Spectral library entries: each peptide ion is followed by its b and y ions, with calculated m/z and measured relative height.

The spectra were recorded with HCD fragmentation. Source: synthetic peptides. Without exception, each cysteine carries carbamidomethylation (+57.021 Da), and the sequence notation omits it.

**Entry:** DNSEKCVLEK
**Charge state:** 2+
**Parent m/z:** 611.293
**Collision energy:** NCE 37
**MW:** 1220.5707
m/z;Relative;assignment
147.1128;100;y(1)
230.0771;73;b(2)
648.3385;65;y(5)
276.1554;62;y(2)
734.2774;47;b(6)
776.4335;47;y(6)
389.2395;46;y(3)
992.5081;32;y(8)
496.7577;31;y(8)++
833.3458;31;b(7)
488.3079;24;y(4)
905.4761;19;y(7)
317.1092;18;b(3)
553.7792;16;y(9)++
446.1518;13;b(4)
574.2467;10;b(5)
388.7204;9;y(6)++
946.4299;7;b(8)
367.6423;3;b(6)++
1075.4724;3;b(9)

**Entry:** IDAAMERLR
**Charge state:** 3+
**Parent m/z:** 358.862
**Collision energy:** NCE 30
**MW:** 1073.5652
m/z;Relative;assignment
481.2478;100;y(8)++
423.7343;78;y(7)++
175.1190;25;y(1)
388.2158;12;y(6)++
222.6557;8;y(3)++
229.1183;5;b(2)
352.6972;5;y(5)++
288.2030;4;y(2)
704.3872;3;y(5)
450.7340;2;b(8)++
444.3041;1;y(3)
573.3467;1;y(4)
775.4243;1;y(6)
787.3767;1;b(7)

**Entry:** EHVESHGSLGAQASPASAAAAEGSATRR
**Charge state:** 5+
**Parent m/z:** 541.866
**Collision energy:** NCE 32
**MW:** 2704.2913
m/z;Relative;assignment
658.3393;100;y(14)++
574.2944;36;y(12)++
609.8129;25;y(13)++
552.7571;22;b(11)++
616.7864;22;b(12)++
439.2286;18;y(14)+++
517.2385;16;b(10)++
530.7783;11;y(11)++
495.2598;9;y(10)++
652.3049;9;b(13)++
701.8553;9;y(15)++
267.1088;7;b(2)
737.3738;7;y(16)++
175.1190;5;y(1)
459.7412;5;y(9)++
324.1828;3;y(6)++
366.1772;3;b(3)
432.1858;3;b(8)++
695.8209;3;b(14)++
1104.5068;3;b(11)
424.2227;2;y(8)++
464.2164;2;b(14)+++
468.2393;2;y(15)+++
488.7278;2;b(9)++
647.3583;2;y(6)
847.4380;2;y(8)
918.4752;2;y(9)
1033.4697;2;b(10)
411.5267;1;b(12)+++
863.3642;1;b(8)

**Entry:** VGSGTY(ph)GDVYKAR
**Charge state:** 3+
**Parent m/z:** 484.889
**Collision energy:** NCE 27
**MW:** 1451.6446
m/z;Relative;assignment
677.2953;100;y(12)++
648.7847;51;y(11)++
605.2686;46;y(10)++
576.7579;23;y(9)++
157.0972;17;b(2)
537.3143;15;y(4)
526.2341;12;y(8)++
639.7737;12;b(12)++
808.4312;11;y(7)
374.2510;10;y(3)
1051.4608;8;y(8)
246.1561;7;y(2)
318.6950;7;y(5)++
636.3828;6;y(5)
244.1292;4;b(3)
175.1190;3;y(1)
751.4097;3;y(6)
817.2764;3;b(8)
269.1608;2;y(4)++
404.7192;2;y(7)++

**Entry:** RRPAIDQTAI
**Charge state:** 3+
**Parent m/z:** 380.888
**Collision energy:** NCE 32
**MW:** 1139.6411
m/z;Relative;assignment
355.2088;100;b(6)++
419.2381;32;b(7)++
469.7620;17;b(8)++
132.1019;16;y(1)
505.2805;6;b(9)++
297.6954;4;b(5)++
203.1390;3;y(2)
241.1533;2;b(4)++
709.4104;2;b(6)
313.2095;1;b(2)

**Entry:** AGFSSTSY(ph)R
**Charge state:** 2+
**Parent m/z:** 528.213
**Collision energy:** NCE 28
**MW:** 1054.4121
m/z;Relative;assignment
780.2924;100;y(6)
693.2604;72;y(5)
606.2283;38;y(4)
505.1806;21;y(3)
276.1343;14;b(3)
363.1663;7;b(4)
464.1840;7;y(7)++
927.3608;6;y(7)
984.3823;6;y(8)
418.1486;5;y(2)
129.0659;4;b(2)
175.1190;3;y(1)
492.6948;2;y(8)++
347.1338;1;y(5)++
390.6498;1;y(6)++